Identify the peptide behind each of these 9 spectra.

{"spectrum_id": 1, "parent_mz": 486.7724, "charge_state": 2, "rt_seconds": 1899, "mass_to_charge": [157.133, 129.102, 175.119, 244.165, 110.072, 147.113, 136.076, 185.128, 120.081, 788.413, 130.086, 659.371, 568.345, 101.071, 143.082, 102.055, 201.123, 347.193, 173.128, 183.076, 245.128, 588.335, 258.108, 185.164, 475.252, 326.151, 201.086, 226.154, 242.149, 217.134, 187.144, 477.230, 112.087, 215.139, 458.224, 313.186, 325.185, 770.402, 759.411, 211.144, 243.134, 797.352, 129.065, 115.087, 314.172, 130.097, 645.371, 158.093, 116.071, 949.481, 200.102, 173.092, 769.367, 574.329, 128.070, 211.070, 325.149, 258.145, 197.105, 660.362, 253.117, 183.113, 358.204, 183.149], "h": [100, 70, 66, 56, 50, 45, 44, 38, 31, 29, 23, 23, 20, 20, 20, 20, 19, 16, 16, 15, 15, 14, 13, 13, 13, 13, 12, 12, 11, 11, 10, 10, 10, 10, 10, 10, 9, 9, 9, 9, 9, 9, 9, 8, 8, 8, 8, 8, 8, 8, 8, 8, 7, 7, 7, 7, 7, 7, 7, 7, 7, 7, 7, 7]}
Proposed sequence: ALEAIQAEK [almost certain, 99%]
Peak identities: y1 at 147.11, y3 at 347.19, y4 at 475.25, y5 at 588.34, y6 at 659.37, y7 at 788.41, b2 at 185.13, b3 at 314.17, y1-H2O at 129.10, y1-NH3 at 130.09, y2-H2O at 258.15, y4-NH3 at 458.22, y7-H2O at 770.40, a2 at 157.13, internal AIQ at 313.19, Imm-Q at 101.07, Imm-E at 102.06

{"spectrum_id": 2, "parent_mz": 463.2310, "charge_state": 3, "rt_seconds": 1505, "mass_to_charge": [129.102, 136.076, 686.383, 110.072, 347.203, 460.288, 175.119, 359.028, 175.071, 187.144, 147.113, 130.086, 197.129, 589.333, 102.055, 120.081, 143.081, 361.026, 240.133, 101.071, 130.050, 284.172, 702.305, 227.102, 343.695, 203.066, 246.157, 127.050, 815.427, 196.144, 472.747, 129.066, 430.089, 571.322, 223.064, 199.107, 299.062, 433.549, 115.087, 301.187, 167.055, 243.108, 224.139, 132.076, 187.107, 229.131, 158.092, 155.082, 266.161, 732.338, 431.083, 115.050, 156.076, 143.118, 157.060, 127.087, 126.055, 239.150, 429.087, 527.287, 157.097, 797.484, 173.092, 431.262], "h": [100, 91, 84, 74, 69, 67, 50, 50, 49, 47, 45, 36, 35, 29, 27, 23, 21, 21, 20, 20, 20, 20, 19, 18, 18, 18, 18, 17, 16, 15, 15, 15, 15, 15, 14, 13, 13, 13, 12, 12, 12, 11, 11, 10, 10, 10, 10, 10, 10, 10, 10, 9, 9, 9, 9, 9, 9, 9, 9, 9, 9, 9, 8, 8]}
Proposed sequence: DSNQKEPELTAR [almost certain, 99%]
Peak identities: y1 at 175.12, y2 at 246.16, y3 at 347.20, y4 at 460.29, y5 at 589.33, y6 at 686.38, y6++ at 343.70, y7 at 815.43, b2 at 203.07, b6 at 702.31, y1-NH3 at 158.09, y2-NH3 at 229.13, y5-H2O at 571.32, y9-H2O++ at 527.29, a2 at 175.07, Imm-Q at 101.07, Imm-E at 102.06

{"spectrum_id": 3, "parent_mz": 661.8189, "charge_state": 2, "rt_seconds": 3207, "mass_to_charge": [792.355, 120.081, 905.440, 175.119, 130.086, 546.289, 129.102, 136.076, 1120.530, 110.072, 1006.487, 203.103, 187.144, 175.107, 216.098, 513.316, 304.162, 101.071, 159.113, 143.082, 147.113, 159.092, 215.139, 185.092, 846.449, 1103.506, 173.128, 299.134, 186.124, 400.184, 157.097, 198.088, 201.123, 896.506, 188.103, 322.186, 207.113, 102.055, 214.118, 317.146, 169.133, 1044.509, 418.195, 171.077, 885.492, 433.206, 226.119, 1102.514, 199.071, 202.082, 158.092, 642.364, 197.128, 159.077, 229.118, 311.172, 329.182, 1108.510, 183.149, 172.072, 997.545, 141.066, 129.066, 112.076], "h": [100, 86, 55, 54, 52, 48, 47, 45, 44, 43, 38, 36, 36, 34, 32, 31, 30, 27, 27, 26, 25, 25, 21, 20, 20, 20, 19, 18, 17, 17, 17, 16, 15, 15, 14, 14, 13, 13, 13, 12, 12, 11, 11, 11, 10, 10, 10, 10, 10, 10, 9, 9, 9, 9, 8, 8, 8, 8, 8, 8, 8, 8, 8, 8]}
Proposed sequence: TTNTLMDLEER [almost certain, 99%]
Peak identities: y1 at 175.12, y2 at 304.16, y3 at 433.21, y4 at 546.29, y6 at 792.36, y7 at 905.44, y8 at 1006.49, y9 at 1120.53, b2 at 203.10, b3 at 317.15, b4 at 418.20, y1-NH3 at 158.09, y9-H2O at 1102.51, y9-NH3 at 1103.51, b2-H2O at 185.09, b3-H2O at 299.13, b4-H2O at 400.18, a2 at 175.11, internal NTL-H2O at 311.17, internal NTL at 329.18, Imm-E at 102.06

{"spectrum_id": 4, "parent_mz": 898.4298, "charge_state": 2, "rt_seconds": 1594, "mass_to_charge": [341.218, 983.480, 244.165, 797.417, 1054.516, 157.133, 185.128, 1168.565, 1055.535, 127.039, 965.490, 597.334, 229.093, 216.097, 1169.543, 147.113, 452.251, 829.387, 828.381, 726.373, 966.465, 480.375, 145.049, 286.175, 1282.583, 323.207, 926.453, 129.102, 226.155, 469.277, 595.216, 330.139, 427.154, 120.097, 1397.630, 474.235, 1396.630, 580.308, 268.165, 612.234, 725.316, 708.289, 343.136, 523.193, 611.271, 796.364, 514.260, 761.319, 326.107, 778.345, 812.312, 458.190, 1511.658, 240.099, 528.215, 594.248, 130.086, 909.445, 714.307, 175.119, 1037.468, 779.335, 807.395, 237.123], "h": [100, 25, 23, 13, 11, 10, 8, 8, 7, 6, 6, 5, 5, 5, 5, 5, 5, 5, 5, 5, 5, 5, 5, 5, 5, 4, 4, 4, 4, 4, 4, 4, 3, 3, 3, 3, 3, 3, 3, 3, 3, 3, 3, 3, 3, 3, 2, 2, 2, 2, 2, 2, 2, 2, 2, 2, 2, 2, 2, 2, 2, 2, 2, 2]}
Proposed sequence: ALTNNNNAGEAEQQPPK [almost certain, 99%]
Peak identities: y1 at 147.11, y2 at 244.17, y3 at 341.22, y4 at 469.28, y5 at 597.33, y6 at 726.37, y7 at 797.42, y8 at 926.45, y9 at 983.48, y10 at 1054.52, y11 at 1168.57, y13 at 1396.63, b2 at 185.13, b3 at 286.18, b5 at 514.26, y1-H2O at 129.10, y1-NH3 at 130.09, y2-H2O at 226.16, y3-H2O at 323.21, y4-NH3 at 452.25, y5-NH3 at 580.31, b3-H2O at 268.17, b6-NH3 at 611.27, b7-NH3 at 725.32, b8-NH3 at 796.36, a2 at 157.13, internal TN at 216.10, internal NN at 229.09, internal TNN at 330.14, internal NNN at 343.14, internal EAEQ at 458.19, y13 13C at 1397.63

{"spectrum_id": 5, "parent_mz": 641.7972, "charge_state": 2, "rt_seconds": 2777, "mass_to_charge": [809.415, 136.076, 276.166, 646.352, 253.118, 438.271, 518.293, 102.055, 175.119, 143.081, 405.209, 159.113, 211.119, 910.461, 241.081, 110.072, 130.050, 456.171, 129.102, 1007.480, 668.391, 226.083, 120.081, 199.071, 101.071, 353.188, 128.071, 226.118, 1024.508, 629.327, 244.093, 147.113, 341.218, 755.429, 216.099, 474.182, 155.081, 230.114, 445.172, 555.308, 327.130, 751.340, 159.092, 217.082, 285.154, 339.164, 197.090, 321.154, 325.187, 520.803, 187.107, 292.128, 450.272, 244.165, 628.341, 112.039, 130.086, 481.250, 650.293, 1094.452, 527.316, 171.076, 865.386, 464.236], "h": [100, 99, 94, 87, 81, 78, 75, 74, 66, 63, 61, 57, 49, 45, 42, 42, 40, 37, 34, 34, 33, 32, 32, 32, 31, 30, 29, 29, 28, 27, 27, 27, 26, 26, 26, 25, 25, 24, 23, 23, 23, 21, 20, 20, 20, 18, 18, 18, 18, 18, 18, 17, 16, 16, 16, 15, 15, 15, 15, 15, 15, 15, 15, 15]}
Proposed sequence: [+42.0106]-SENTYQIETR [almost certain, 99%]
Peak identities: y1 at 175.12, y2 at 276.17, y3 at 405.21, y4 at 518.29, y5 at 646.35, y6 at 809.42, y7 at 910.46, y8 at 1024.51, b1 at 130.05, b4 at 474.18, y5-H2O at 628.34, y5-NH3 at 629.33, y8-NH3 at 1007.48, b2-H2O at 241.08, b4-H2O at 456.17, a1 at 102.06, internal NT at 216.10, internal EN-H2O at 226.08, internal EN at 244.09, internal YQ at 292.13, Imm-Q at 101.07, Imm-Y at 136.08

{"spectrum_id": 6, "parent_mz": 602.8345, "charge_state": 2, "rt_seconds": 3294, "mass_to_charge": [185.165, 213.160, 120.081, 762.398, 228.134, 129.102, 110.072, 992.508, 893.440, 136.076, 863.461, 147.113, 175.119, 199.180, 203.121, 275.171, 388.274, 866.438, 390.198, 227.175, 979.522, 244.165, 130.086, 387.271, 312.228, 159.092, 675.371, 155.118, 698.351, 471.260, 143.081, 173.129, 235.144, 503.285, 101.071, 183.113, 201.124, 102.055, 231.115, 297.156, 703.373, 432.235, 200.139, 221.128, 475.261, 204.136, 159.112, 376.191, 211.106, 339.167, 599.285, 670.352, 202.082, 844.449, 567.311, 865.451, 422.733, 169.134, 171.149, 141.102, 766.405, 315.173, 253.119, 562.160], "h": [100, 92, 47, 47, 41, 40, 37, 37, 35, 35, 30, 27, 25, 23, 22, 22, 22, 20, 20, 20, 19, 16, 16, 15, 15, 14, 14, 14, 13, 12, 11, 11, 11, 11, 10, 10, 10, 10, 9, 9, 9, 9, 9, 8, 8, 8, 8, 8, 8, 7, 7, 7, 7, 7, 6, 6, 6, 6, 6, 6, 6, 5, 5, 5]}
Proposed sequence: LVVMSATLDAGK [almost certain, 99%]
Peak identities: y1 at 147.11, y2 at 204.14, y3 at 275.17, y4 at 390.20, y5 at 503.29, y7 at 675.37, y8 at 762.40, y9 at 893.44, y10 at 992.51, b2 at 213.16, b3 at 312.23, y1-H2O at 129.10, y1-NH3 at 130.09, a2 at 185.17

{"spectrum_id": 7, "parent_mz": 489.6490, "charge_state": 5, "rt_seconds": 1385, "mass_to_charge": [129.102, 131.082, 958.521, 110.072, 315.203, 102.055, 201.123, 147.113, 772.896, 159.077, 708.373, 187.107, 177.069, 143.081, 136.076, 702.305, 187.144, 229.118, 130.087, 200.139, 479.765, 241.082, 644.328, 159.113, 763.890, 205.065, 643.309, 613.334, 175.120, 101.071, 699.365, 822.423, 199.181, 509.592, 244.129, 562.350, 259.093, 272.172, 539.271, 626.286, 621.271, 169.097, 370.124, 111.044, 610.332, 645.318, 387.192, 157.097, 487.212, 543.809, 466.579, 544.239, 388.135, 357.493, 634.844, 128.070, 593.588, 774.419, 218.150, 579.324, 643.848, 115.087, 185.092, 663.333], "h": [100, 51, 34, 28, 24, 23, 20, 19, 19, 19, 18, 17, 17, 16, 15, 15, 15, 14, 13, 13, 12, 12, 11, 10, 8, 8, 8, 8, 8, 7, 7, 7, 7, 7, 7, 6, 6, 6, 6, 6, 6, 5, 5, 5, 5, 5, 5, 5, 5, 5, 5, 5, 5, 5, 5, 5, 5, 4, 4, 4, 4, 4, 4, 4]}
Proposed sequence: SADKENGVVEEEAKPSTETKPAK [almost certain, 99%]
Peak identities: y1 at 147.11, y2 at 218.15, y3 at 315.20, y9 at 958.52, y9++ at 479.77, y10++ at 543.81, y12++ at 643.85, y13++ at 708.37, y14++ at 772.90, y15++ at 822.42, b2 at 159.08, b7 at 702.31, y1-H2O at 129.10, y1-NH3 at 130.09, y2-H2O at 200.14, y2-NH3 at 201.12, y12-H2O++ at 634.84, y13-H2O++ at 699.37, y14-H2O++ at 763.89, a2 at 131.08, internal EEE-H2O at 370.12, internal EEE at 388.14, internal DKEN at 487.21, internal PSTETK at 644.33, Imm-E at 102.06

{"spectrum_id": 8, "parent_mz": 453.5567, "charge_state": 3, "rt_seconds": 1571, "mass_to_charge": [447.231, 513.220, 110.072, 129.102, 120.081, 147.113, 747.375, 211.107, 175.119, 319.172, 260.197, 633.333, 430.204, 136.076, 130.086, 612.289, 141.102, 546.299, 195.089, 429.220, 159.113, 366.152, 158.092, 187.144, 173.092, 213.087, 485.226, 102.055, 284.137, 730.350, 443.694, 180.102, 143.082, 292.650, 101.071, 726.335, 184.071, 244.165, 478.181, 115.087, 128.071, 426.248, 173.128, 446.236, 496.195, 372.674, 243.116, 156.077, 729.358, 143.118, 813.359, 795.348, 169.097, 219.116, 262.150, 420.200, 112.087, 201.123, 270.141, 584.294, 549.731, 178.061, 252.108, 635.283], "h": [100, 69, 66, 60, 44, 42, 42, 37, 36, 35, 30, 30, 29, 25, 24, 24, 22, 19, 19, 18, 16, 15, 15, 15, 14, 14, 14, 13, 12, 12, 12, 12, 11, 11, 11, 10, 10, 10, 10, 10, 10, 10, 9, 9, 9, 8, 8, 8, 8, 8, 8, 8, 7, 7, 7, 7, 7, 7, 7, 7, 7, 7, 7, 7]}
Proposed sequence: GHGNFVNSVQGSR [almost certain, 99%]
Peak identities: y1 at 175.12, y2 at 262.15, y3 at 319.17, y4 at 447.23, y5 at 546.30, y6 at 633.33, y7 at 747.38, b2 at 195.09, b3 at 252.11, b4 at 366.15, b5 at 513.22, b6 at 612.29, b7 at 726.34, b8 at 813.36, y1-NH3 at 158.09, y4-H2O at 429.22, y4-NH3 at 430.20, y7-H2O at 729.36, y7-NH3 at 730.35, b5-NH3 at 496.20, b8-H2O at 795.35, a5 at 485.23, a6 at 584.29, Imm-Q at 101.07, Imm-H at 110.07, Imm-R-NH3 at 112.09, Imm-F at 120.08

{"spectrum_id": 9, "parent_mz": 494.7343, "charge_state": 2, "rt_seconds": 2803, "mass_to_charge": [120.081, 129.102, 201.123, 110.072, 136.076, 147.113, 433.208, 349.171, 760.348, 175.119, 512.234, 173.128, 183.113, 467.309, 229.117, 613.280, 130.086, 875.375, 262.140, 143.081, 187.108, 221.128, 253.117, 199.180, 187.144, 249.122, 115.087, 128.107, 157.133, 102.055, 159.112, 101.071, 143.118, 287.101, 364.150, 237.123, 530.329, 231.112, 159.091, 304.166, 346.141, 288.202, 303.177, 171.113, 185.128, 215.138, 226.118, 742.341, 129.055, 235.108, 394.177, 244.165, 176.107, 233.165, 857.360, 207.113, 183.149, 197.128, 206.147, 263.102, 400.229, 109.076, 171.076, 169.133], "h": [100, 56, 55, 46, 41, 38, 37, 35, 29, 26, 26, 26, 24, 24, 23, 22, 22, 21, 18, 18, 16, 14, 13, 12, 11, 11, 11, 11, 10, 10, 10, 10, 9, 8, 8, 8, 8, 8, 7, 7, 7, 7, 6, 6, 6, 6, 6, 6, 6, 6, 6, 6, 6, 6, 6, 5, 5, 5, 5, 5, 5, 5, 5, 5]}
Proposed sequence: LDFTYSDK [almost certain, 99%]
Peak identities: y1 at 147.11, y2 at 262.14, y3 at 349.17, y4 at 512.23, y5 at 613.28, y6 at 760.35, y7 at 875.38, b2 at 229.12, y1-H2O at 129.10, y1-NH3 at 130.09, y6-H2O at 742.34, y7-H2O at 857.36, a2 at 201.12, internal FT-CO at 221.13, internal FT-H2O at 231.11, internal DF-CO at 235.11, internal FT at 249.12, internal DF at 263.10, internal DFT-H2O at 346.14, internal DFT at 364.15, Imm-F at 120.08, Imm-Y at 136.08

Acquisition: This one is from Drosophila melanogaster. The enzyme used for digestion was trypsin. These are HCD spectra acquired on Q Exactive.